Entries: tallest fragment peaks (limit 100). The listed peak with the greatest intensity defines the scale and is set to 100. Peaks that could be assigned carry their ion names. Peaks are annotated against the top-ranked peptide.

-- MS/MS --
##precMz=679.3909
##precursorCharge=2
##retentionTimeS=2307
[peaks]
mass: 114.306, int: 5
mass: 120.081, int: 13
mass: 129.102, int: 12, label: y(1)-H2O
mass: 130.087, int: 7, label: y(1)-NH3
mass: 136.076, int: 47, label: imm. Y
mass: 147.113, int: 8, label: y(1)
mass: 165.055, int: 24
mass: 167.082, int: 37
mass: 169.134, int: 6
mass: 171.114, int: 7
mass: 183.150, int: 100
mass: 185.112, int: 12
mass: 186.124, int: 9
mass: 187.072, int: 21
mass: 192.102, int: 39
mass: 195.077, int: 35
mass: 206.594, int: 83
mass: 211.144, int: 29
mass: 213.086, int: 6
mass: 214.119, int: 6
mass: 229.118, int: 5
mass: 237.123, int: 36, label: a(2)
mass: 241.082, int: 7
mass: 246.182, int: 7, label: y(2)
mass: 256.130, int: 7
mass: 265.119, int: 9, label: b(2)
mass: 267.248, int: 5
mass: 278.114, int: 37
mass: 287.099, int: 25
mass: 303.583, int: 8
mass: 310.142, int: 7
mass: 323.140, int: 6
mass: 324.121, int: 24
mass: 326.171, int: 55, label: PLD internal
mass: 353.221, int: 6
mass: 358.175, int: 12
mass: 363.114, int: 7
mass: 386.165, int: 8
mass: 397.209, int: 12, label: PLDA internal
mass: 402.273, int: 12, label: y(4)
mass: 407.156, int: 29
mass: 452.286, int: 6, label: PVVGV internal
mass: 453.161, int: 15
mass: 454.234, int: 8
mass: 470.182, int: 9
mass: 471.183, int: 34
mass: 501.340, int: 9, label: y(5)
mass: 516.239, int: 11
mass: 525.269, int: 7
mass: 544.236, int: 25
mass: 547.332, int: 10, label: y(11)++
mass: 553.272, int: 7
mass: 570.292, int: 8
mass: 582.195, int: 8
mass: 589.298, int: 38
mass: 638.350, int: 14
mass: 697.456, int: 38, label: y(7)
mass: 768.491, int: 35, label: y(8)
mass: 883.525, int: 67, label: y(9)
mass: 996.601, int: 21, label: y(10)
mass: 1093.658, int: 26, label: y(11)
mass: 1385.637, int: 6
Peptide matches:
1. YTPLDAPVVGVVK: confident
Chemical formula: C64H104N14O18 | Calculated monoisotopic mass: 1356.7653 Da | Mass error: +1.4 ppm | Intensity explained: 34% | Bonds covered: 9 of 12 | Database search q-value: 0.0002 | From protein: Gfo/Idh/MocA family oxidoreductase (PFDSM3638_09645, A0A5C0XRW6) | Residues: 261-273 | Species: Pyrococcus furiosus | Residues whose order the peaks leave open: Y1-T2, P7-V8, G10-V11

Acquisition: Species sampled: Pyrococcus furiosus. Sample conditions: strain: HisOnly; material: His-tag affinity eluate from cell lysate; genotype: plasmid expressing 6xHis-tag only; treatment: pulldown bait: His-tag only (control); time: 12 hours growth; medium: half-strength SME with yeast extract, peptone, pyruvate; setting: 95 °C, anaerobic. Protease used: trypsin. Analysis was carried out on Q Exactive HF.